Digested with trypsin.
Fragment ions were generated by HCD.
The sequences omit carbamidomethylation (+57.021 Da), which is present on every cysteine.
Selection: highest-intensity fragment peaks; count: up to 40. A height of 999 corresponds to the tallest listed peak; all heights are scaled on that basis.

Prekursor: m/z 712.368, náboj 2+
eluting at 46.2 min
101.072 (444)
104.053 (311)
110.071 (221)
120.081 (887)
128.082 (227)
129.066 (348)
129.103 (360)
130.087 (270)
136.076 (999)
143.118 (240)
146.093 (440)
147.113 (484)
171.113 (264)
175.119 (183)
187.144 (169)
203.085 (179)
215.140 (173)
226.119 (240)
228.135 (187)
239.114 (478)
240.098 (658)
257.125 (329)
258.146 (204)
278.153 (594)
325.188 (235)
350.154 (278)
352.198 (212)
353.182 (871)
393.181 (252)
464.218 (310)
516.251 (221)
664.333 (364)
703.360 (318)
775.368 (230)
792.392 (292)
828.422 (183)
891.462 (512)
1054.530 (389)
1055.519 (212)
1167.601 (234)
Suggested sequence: QQLYVQSIADMK
Certainty: 0.99
Also possible: none close
Molecular formula: C62H102N16O20S
Monoisotopic mass: 1422.7177 Da
Matched intensity: 67%
Backbone bonds with an ion: 9 of 11
Neutral mass: 1422.721 Da
Identified fragments:
m/z 101.072: a(1)
m/z 104.053: M immonium
m/z 129.103: y(1)-H2O
m/z 130.087: y(1)-NH3
m/z 136.076: Y immonium
m/z 147.113: y(1)
m/z 228.135: internal-VQ
m/z 239.114: b(2)-H2O
m/z 240.098: b(2)-NH3
m/z 257.125: b(2)
m/z 278.153: y(2)
m/z 352.198: b(3)-H2O
m/z 353.182: b(3)-NH3
m/z 393.181: y(3)
m/z 464.218: y(4)
m/z 516.251: b(4)-NH3
m/z 664.333: y(6)
m/z 703.360: prec-H2O 2+
m/z 775.368: y(7)-NH3
m/z 792.392: y(7)
m/z 891.462: y(8)
m/z 1054.530: y(9)
m/z 1167.601: y(10)